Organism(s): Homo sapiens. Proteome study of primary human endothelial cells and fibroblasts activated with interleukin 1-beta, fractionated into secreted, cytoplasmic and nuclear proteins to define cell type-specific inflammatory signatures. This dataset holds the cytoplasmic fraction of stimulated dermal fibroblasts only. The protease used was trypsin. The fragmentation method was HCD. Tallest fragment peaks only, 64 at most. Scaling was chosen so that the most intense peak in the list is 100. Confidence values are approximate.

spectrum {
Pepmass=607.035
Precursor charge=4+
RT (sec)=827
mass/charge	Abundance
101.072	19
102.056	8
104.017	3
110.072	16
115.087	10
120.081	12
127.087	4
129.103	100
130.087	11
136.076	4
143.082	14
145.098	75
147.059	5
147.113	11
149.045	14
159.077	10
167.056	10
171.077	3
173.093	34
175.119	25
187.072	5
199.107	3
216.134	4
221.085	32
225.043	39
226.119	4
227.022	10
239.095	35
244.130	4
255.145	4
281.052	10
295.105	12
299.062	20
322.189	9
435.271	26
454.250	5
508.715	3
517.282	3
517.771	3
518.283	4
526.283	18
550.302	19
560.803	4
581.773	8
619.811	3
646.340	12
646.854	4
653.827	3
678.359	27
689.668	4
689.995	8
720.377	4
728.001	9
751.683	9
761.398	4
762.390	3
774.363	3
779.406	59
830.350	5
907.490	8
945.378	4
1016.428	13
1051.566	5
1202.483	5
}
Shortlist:
* TAADKDRGEEDADGSKTQDLFR (99%)
Mods: none; Molecular formula: C98H157N31O41; Theoretical neutral mass: 2424.1153 Da; Share of listed intensity explained: 51%; Cleavages seen: 12 of 21; Source protein: Eukaryotic translation initiation factor 4 gamma 1 (EIF4G1, Q04637); Residues: 741-762
Peak labels:
a2: 145.098
y6: 779.406
b2: 173.093
y5: 678.359
y3: 435.271
y1: 175.119
y4: 550.302
Imm-Q: 101.072
y9++: 526.283
internal-AA: 143.082
Imm-F: 120.081
internal-AD-CO: 159.077
internal-AA-CO: 115.087
y20+++: 751.683
y19+++: 728.001
y2: 322.189
y21++++: 581.773
Imm-E: 102.056
y7: 907.490
y7++: 454.250
internal-AD: 187.072
y9: 1051.566
b3: 244.130
y6-H2O: 761.398
y18+++: 689.668
a3: 216.134
b3-H2O: 226.119
y6-NH3: 762.390
y9-NH3++: 517.771
y9-H2O++: 517.282